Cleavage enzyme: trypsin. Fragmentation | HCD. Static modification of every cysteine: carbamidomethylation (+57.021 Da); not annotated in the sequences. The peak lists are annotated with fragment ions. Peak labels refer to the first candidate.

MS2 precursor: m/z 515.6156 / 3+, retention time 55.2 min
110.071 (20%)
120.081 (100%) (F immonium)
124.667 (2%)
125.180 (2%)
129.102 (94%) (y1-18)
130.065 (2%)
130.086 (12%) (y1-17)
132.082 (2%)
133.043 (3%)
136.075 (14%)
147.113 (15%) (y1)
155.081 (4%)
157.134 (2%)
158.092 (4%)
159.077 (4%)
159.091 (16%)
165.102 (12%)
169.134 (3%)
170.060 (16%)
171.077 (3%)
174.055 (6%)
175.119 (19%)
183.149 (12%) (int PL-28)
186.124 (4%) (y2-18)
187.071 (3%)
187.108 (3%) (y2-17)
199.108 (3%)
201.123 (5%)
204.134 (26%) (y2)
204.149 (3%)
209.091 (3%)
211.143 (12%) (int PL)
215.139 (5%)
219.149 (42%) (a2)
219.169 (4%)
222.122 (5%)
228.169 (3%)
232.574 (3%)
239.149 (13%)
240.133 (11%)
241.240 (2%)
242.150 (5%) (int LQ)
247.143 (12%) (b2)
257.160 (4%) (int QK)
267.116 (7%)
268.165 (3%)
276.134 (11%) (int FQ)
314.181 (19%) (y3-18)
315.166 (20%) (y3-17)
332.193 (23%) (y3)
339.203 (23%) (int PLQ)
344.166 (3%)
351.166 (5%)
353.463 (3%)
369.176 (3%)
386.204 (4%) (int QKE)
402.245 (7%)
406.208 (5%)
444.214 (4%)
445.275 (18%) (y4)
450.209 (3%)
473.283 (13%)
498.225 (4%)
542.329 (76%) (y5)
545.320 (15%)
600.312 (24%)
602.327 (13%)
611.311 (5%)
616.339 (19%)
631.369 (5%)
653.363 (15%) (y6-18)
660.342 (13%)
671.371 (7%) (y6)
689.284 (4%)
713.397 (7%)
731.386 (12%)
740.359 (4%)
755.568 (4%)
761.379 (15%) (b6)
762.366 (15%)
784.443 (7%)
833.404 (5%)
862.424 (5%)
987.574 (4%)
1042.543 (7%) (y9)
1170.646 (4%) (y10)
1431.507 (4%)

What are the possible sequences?
VFQKEEIEPLQGK
Assignment confidence: 0.99

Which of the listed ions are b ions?
b2 and b6.

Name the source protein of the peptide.
Dystonin (DST, Q03001), residues 5326 to 5338.

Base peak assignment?
What appears at m/z 120.081 is F immonium, namely the immonium ion of phenylalanine.